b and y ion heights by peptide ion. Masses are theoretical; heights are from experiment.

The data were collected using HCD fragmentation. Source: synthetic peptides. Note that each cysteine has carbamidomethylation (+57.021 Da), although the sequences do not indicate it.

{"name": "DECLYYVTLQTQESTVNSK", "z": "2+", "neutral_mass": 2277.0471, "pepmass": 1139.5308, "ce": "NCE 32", "productMz": [147.113, 234.145, 245.077, 348.188, 405.107, 447.256, 518.192, 548.304, 635.336, 681.255, 764.378, 844.318, 892.437, 993.485, 1121.543, 1234.627, 1335.675, 1434.743, 1597.807, 1760.870], "intensity": [6, 10, 11, 42, 100, 7, 59, 11, 45, 36, 29, 11, 11, 58, 48, 40, 92, 43, 40, 10], "assignment": ["y1", "y2", "b2", "y3", "b3", "y4", "b4", "y5", "y6", "b5", "y7", "b6", "y8", "y9", "y10", "y11", "y12", "y13", "y14", "y15"]}

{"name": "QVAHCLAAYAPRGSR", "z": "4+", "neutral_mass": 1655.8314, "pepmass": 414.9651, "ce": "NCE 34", "productMz": [175.119, 228.134, 286.667, 319.172, 322.185, 403.717, 436.230, 439.236, 453.563, 474.754, 477.242, 531.296, 572.326, 596.261, 611.311, 643.363, 679.841, 877.464], "intensity": [17, 1, 10, 4, 16, 34, 6, 75, 15, 100, 3, 34, 5, 1, 47, 2, 3, 2], "assignment": ["y1", "b2", "y5²⁺", "y3", "y6²⁺", "y7²⁺", "b4", "y8²⁺", "y12³⁺", "y9²⁺", "y13³⁺", "y10²⁺", "y5", "b5", "y11²⁺", "y6", "y12²⁺", "y8"]}

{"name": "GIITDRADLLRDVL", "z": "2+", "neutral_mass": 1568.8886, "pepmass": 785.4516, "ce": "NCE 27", "productMz": [132.102, 171.113, 231.170, 284.197, 385.245, 502.298, 534.806, 535.819, 593.333, 612.857, 615.382, 643.857, 656.373, 670.370, 700.399, 719.904, 727.410, 728.466, 756.941, 842.437, 914.531, 955.521, 1068.605], "intensity": [2, 5, 2, 5, 2, 4, 2, 100, 3, 21, 5, 2, 4, 93, 3, 23, 3, 67, 7, 60, 6, 4, 4], "assignment": ["y1", "b2", "y2", "b3", "b4", "y4", "b10²⁺", "y9²⁺", "y10²⁺", "b11²⁺", "y5", "y11²⁺", "b6", "b12²⁺", "y12²⁺", "b13²⁺", "b7", "y6", "y13²⁺", "b8", "y8", "b9", "b10"]}

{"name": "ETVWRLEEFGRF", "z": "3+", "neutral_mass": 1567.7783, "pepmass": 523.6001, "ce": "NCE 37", "productMz": [166.086, 231.098, 322.187, 379.209, 526.277, 527.277, 620.317, 655.320, 669.851, 720.375, 784.362, 897.446], "intensity": [23, 2, 3, 26, 31, 40, 100, 29, 46, 12, 10, 22], "assignment": ["y1", "b2", "y2", "y3", "y4", "y8²⁺", "y9²⁺", "y5", "y10²⁺", "y11²⁺", "y6", "y7"]}

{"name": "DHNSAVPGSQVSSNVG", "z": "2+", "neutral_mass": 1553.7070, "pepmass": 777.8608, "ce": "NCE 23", "productMz": [175.108, 253.093, 289.151, 367.136, 376.183, 454.168, 463.215, 497.223, 525.205, 546.757, 562.283, 590.273, 624.274, 690.342, 690.811, 720.347, 721.326, 740.345, 777.374, 865.380, 931.448, 993.438, 1030.516, 1092.507, 1179.539], "intensity": [2, 3, 2, 2, 2, 2, 4, 2, 14, 5, 2, 3, 100, 1, 10, 2, 2, 49, 61, 1, 61, 3, 2, 8, 3], "assignment": ["y2", "b2", "y3", "b3", "y4", "b4", "y5", "b10²⁺", "b5", "b11²⁺", "y6", "b12²⁺", "b6", "y7", "b14²⁺", "y15²⁺", "b7", "b15²⁺", "y8", "b9", "y10", "b10", "y11", "b11", "b12"]}

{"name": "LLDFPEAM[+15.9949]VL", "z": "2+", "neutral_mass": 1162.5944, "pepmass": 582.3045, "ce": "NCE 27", "productMz": [132.102, 227.175, 231.170, 342.202, 378.206, 489.271, 675.338, 786.403, 822.407, 933.439], "intensity": [80, 53, 49, 63, 20, 18, 63, 63, 18, 100], "assignment": ["y1", "b2", "y2", "b3", "y3", "b4", "y6", "b7", "y7", "b8"]}